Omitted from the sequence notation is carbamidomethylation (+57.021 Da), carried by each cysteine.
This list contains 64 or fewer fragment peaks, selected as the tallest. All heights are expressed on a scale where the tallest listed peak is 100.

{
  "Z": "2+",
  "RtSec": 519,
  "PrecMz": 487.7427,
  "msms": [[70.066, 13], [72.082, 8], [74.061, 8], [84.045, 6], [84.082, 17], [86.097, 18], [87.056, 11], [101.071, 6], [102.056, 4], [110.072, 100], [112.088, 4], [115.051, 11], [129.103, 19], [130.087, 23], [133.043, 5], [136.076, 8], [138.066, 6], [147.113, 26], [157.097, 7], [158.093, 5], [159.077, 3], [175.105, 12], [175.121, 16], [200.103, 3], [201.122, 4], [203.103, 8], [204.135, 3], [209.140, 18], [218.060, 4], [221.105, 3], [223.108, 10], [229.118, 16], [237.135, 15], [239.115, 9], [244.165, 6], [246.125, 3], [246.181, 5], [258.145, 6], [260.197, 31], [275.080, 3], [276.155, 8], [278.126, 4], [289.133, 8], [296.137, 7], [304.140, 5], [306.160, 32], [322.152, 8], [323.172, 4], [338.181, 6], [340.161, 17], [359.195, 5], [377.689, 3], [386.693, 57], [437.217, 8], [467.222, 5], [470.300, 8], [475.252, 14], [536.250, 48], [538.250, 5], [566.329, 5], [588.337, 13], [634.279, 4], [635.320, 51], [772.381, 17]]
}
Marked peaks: {"imm V": 72.082, "a1": 74.061, "imm E-H2O": 84.045, "imm E": 102.056, "imm H": 110.072, "imm R-NH3": 112.088, "y1-NH3": 158.093, "a2": 175.105, "y1": 175.121, "internal VT": 201.122, "b2": 203.103, "internal HV-CO": 209.140, "internal TH-H2O": 221.105, "internal HV": 237.135, "internal TH": 239.115, "y2-NH3": 289.133, "y2": 306.160, "b3-H2O": 322.152, "internal THV": 338.181, "b3": 340.161, "y6-H2O²⁺": 377.689, "y6²⁺": 386.693, "y7²⁺": 437.217, "y4": 536.250, "y5": 635.320, "y6": 772.381}
Best candidate: TTHVTEMR
Posterior probability: 99%
Calculated mass: 973.4651 Da; Explained intensity: 58%; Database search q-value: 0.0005; Measured neutral mass: 973.471 Da; Termini: one end was not made by the enzyme

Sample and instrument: The proteins underwent trypsin digestion. The method of fragmentation was HCD.